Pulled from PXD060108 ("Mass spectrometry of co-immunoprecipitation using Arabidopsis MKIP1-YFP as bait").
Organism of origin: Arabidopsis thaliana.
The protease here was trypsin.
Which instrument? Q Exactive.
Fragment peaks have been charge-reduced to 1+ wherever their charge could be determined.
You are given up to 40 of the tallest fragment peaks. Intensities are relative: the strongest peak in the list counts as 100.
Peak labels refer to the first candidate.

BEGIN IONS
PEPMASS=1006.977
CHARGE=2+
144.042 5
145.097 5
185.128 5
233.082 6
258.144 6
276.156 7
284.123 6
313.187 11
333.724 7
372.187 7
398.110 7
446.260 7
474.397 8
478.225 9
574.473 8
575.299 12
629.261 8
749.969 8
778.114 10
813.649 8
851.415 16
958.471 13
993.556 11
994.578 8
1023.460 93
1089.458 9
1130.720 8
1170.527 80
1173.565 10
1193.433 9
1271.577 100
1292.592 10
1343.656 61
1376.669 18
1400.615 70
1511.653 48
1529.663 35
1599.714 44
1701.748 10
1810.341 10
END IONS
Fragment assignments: b2 (185.128), y2-H2O (258.144), y2 (276.156), b3 (313.187), internal AQTA (372.187), y4 (446.260), y5 (575.299), y7 (851.415), y9 (1023.460), y10 (1170.527), y11 (1271.577), y12 (1400.615), y13-NH3 (1511.653), y14 (1599.714)
Ranked matches:
#1 LAQTAQETFGDFEEAVEK - 99%
Formula: C88H133N21O33 | Theoretical neutral mass: 2011.9375 Da | Explained intensity: 62% | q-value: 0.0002 | Precursor neutral mass: 2011.939 Da